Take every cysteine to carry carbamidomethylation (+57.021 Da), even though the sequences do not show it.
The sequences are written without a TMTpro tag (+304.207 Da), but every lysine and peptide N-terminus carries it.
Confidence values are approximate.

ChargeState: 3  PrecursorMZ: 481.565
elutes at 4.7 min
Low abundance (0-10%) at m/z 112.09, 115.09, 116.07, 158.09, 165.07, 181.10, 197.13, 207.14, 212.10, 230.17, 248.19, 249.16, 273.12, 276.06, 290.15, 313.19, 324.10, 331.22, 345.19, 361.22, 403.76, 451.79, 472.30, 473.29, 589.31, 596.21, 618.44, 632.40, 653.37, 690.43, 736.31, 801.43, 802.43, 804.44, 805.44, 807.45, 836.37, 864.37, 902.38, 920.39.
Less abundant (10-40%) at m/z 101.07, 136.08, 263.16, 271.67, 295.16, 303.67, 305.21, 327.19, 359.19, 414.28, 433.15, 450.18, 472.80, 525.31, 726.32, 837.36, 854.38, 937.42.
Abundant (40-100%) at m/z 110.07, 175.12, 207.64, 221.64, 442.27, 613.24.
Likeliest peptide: HM[+15.9949]QLYCDR
Assignment confidence: 0.99
Matched intensity: 66%; Cleavages seen: 7 of 7; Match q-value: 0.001; Source protein: DNA replication licensing factor MCM5 (Mcm5, P49718); Position in protein: 244-251; Protein's organism: Mus musculus; Order taken from the database: none
Assigned peaks:
101.07 immonium Q
110.07 immonium H
112.09 immonium R-17
136.08 immonium Y
158.09 y_1-17
175.12 y_1
221.64 b_1^2
273.12 y_2-17
276.06 internal-CD
290.15 y_2
295.16 b_2^2
305.21 whole tag
324.10 internal-YC
359.19 b_3^2
414.28 a_1
433.15 y_3-17
442.27 b_1
450.18 y_3
525.31 b_2-64
589.31 b_2
596.21 y_4-17
613.24 y_4
653.37 b_3-64
726.32 y_5
836.37 y_6-18
837.36 y_6-17
854.38 y_6
937.42 y_7-64

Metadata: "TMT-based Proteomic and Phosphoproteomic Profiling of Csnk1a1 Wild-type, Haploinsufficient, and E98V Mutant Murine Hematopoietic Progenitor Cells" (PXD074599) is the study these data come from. Biological source: Mus musculus. Recorded for this sample: material: hematopoietic progenitor cells; extract: total proteome; mixed genotypes: Csnk1a1 wild type, heterozygous floxed, haploinsufficient, E98V mutant; fraction: 28. The digesting enzyme was trypsin. MS2 spectra: HCD, acquired on Orbitrap Exploris 480.